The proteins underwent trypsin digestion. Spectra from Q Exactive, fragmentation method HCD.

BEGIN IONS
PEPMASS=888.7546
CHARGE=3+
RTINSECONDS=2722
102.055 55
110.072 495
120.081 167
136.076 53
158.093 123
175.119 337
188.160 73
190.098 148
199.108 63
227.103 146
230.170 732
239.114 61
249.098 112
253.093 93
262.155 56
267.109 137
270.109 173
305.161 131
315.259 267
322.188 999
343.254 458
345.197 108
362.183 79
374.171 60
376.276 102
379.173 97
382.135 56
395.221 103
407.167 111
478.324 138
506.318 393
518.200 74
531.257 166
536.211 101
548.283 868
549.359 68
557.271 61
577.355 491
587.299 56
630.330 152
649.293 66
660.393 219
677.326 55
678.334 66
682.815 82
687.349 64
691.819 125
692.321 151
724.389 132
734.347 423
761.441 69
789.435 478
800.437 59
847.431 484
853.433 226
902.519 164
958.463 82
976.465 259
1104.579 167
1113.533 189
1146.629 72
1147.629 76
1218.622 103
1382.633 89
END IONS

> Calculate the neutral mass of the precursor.
With 1.00728 as the proton mass, (m/z − 1.00728) × 3 = 2663.242 Da.

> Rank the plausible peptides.
(+229.16)-IYAM(+15.99)EISDNPGDHELGEPEFR
Certainty: near certain, 99%

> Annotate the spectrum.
{"102.055": "E immonium", "110.072": "H immonium", "120.081": "F immonium", "136.076": "Y immonium", "158.093": "y1-NH3", "175.119": "y1", "199.108": "int. EP-CO", "227.103": "int. EP", "230.170": "intact tag", "239.114": "int. HE-CO", "249.098": "int. HE-H2O", "253.093": "int. DH", "267.109": "int. HE", "270.109": "int. PGD", "305.161": "y2-NH3", "315.259": "a1", "322.188": "y2", "343.254": "b1", "374.171": "int. PEF", "382.135": "int. DHE", "407.167": "int. PGDH", "478.324": "a2", "506.318": "b2", "531.257": "y4-NH3", "536.211": "int. PGDHE", "548.283": "y4", "549.359": "a3", "557.271": "y9(2+)", "577.355": "b3", "649.293": "int. PGDHEL", "660.393": "b4-CH4SO", "677.326": "y5", "682.815": "y12-H2O(2+)", "691.819": "y12(2+)", "692.321": "y12(2+) 13C", "724.389": "b4", "734.347": "y6", "789.435": "b5-CH4SO", "847.431": "y7", "853.433": "b5", "902.519": "b6-CH4SO", "958.463": "y8-H2O", "976.465": "y8", "1104.579": "b8-CH4SO", "1113.533": "y9", "1218.622": "b9-CH4SO", "1382.633": "y12"}

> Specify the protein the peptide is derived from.
Adipocyte enhancer-binding protein 1 (Aebp1, Q640N1), residues 590 to 610.

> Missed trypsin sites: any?
Missed cleavages: none.

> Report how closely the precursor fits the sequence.
Using the theoretical m/z of 888.7532, one obtains an error of +1.6 ppm.

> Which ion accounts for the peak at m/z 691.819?
It is y12(2+) at m/z 691.819: the last 12 residues (PGDHELGEPEFR), charge 2+.